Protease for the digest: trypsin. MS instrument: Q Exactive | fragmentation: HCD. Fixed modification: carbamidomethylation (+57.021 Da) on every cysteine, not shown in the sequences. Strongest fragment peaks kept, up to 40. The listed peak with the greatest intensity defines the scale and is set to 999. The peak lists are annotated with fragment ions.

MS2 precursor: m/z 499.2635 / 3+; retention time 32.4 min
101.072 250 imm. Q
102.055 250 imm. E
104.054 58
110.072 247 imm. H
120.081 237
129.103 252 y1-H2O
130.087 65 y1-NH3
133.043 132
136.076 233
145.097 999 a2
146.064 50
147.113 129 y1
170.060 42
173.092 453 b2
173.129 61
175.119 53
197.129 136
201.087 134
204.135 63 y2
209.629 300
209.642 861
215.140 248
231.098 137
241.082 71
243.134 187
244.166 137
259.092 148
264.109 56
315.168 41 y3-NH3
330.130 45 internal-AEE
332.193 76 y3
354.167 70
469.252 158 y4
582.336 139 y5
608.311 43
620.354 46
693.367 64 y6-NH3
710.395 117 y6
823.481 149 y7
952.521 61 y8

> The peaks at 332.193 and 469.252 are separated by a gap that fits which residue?
Peak-to-peak difference 137.059; matches histidine (H), residue mass 137.059.

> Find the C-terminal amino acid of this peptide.
K, that is, lysine.

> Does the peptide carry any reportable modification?
No, nothing to report.

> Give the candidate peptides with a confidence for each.
TAEELEIQLHQGK
Probability correct: 99%
Could also be: none in contention

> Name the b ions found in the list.
b2.

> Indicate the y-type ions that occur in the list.
y1, y2, y3, y4, y5, y6, y7 and y8.

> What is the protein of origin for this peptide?
Pyruvate carboxylase (A0A1I8GUR2), residues 1054 to 1066; it is shared, with other genes numbering 4.

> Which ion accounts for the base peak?
Identity of m/z 145.097: a2 - the first 2 residues (TA), charge 1+, minus CO.